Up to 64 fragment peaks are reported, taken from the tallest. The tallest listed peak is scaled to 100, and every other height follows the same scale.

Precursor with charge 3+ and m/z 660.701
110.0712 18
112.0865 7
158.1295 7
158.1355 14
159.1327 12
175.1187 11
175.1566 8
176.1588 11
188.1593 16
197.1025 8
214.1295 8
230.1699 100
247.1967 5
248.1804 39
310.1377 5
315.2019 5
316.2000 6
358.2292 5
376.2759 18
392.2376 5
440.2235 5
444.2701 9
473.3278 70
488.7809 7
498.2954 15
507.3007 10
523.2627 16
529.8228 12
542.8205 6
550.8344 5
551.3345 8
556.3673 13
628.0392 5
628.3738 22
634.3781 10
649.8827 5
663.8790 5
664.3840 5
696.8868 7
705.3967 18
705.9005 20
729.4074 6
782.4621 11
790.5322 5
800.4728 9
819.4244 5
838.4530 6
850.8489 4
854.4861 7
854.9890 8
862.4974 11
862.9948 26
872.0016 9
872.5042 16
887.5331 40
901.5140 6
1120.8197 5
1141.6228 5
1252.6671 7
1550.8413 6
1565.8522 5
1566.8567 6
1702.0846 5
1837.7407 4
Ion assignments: 230.1699 = intact tag, 473.3278 = y2, 887.5331 = b4, 705.9005 = b9-H3PO4^2+ isotope, 376.2759 = y1, 705.3967 = b9-H3PO4^2+, 498.2954 = y7-H3PO4^2+, 556.3673 = y3-H3PO4, 782.4621 = y5-H3PO4, 444.2701 = b4^2+, 112.0865 = imm(R-NH3), 358.2292 = b1, 664.3840 = b8^2+ isotope, 628.0392 = precursor-H3PO4^3+, 550.8344 = b6^2+, 440.2235 = int. GRPE, 663.8790 = b8^2+
Plausible peptides:
- (+229.16)-QK(+229.16)GDGRPET(+79.97)PK(+229.16) 0.99
Modified residues: a TMT 6/10/11-plex tag on the N-terminus, a TMT 6/10/11-plex tag on K2, phosphorylation on T9 and a TMT 6/10/11-plex tag on K11; Chemical formula: C74[13C]12H146N20[15N]3O27P; Intensity explained: 44%; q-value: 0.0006; Precursor neutral mass: 1979.081 Da; Residues the ladder does not order: K2-D4, G5-R6, P7-E8

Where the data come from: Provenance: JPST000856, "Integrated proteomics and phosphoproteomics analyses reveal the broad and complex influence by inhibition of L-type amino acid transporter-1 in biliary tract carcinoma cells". Source organism: Homo sapiens. Sample conditions: strain: KKU-100; material: biliary tract cancer cells; extract: IMAC phosphopeptide enrichment. Cleaved with trypsin. MS used: Q Exactive.